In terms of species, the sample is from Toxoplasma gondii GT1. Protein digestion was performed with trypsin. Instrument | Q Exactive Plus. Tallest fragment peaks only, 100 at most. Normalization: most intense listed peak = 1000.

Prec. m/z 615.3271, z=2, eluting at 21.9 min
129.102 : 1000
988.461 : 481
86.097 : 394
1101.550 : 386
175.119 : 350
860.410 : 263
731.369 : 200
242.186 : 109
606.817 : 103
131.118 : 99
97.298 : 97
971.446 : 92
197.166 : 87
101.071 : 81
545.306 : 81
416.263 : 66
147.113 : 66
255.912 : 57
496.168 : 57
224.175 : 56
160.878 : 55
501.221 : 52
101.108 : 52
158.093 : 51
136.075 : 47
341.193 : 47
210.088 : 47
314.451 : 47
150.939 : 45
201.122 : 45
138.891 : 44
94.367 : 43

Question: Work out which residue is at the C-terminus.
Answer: R (arginine).

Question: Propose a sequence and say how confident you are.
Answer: KLQEDAELQR (0.99)

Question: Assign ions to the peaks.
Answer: L/I immonium at 86.097, Q immonium at 101.071, a1 at 101.108, y1-NH3 at 158.093, y1 at 175.119, b2-H2O at 224.175, b2 at 242.186, y3 at 416.263, y4 at 545.306, p-NH3 2+ at 606.817, y6 at 731.369, y7 at 860.410, y8-NH3 at 971.446, y8 at 988.461, y9 at 1101.550

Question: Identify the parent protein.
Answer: Putative U2 small nuclear ribonucleoprotein family protein (TGGT1_205010, S7UUF2), residues 164 to 173.

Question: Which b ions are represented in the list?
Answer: b2.

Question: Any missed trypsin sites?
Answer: The missed-cleavage count is 1, with no cut after K1.